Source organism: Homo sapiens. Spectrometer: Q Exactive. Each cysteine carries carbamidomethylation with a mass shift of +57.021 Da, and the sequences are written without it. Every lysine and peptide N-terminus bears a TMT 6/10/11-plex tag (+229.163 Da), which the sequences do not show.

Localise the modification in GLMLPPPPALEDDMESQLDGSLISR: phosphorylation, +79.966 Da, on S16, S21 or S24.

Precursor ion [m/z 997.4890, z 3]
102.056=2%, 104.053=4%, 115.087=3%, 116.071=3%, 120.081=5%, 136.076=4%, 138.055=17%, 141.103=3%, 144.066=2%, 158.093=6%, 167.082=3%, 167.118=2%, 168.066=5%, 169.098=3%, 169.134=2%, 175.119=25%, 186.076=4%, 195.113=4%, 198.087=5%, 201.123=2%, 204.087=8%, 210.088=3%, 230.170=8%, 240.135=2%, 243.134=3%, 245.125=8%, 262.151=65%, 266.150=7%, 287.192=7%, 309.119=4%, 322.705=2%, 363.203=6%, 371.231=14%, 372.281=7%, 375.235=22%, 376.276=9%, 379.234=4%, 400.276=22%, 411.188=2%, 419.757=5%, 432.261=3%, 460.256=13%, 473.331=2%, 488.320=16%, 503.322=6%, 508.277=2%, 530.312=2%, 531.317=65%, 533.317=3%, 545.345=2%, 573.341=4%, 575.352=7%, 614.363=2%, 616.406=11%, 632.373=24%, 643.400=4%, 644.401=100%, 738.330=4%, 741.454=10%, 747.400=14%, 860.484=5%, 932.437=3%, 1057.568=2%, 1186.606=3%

Position of the modification: S16. Written out: GLMLPPPPALEDDMES[Phospho]QLDGSLISR. Fits S16, not S21: y5 at 575.352, y6 at 632.373 and y7 at 747.400. There is a fit between y2 at 262.151, y3 at 375.235 and y6 at 632.373 and S16, and none between y2 at 262.151, y3 at 375.235 and y6 at 632.373 and S24.

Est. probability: 99%
Annotated peaks:
m/z 102.06: imm. E
m/z 104.05: imm. M
m/z 141.10: PA-CO internal
m/z 158.09: y1-NH3
m/z 167.12: PP-CO internal
m/z 169.10: PA internal
m/z 175.12: y1
m/z 195.11: PP internal
m/z 201.12: SL internal
m/z 230.17: tag ion
m/z 243.13: LE internal
m/z 245.13: y2-NH3
m/z 262.15: y2
m/z 266.15: PPA internal
m/z 287.19: b1
m/z 363.20: PPPA internal
m/z 371.23: GSLI internal
m/z 372.28: a2
m/z 375.24: y3
m/z 379.23: PPAL internal
m/z 400.28: b2
m/z 460.26: PPPPA internal
m/z 488.32: y4
m/z 503.32: a3
m/z 508.28: PPALE internal
m/z 531.32: b3
m/z 573.34: PPPPAL internal
m/z 575.35: y5
m/z 614.36: y6-H2O
m/z 616.41: a4
m/z 632.37: y6
m/z 644.40: b4
m/z 741.45: b5
m/z 747.40: y7
m/z 860.48: y8
m/z 1057.57: y10-H3PO4
m/z 1186.61: y11-H3PO4